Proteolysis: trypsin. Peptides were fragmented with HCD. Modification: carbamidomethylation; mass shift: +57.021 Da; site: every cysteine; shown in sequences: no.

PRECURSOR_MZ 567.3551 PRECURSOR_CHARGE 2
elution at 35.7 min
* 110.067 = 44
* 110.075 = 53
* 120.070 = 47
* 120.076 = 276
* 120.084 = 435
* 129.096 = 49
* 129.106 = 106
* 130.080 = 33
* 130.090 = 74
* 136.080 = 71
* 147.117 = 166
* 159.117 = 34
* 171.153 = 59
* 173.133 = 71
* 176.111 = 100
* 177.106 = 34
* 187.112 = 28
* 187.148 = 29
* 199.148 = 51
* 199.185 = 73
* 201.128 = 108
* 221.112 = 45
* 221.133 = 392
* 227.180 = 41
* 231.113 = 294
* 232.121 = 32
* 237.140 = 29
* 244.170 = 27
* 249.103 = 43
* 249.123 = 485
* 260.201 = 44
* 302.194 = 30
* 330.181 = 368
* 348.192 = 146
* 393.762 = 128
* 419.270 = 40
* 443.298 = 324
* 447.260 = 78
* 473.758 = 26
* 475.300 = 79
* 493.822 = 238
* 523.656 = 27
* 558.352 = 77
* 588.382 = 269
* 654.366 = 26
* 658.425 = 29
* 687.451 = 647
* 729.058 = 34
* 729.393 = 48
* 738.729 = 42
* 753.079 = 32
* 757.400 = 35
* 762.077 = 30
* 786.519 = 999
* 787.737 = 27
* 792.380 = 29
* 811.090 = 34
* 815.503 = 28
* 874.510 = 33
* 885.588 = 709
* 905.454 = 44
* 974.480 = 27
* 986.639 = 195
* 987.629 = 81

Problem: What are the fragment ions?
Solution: 231.113 = b2-H2O, 249.123 = b2, 330.181 = b3-H2O, 348.192 = b3, 393.762 = y7^2, 443.298 = y8^2, 447.260 = b4, 475.300 = y4, 493.822 = y9^2, 558.352 = parent-H2O^2, 588.382 = y5, 687.451 = y6, 786.519 = y7, 885.588 = y8, 986.639 = y9

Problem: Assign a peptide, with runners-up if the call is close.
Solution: FTVVVLRATK (secure)

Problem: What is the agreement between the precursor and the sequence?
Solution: The theoretical value, m/z 567.3557, yields a relative error of -1.0 ppm.

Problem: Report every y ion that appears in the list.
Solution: y4, y5, y6, y7, y8 and y9.

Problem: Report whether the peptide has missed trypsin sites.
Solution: The peptide has 1, after R7.

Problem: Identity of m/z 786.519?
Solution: The signal at m/z 786.519 corresponds to y7, namely the last 7 residues (VVLRATK), charge 1+.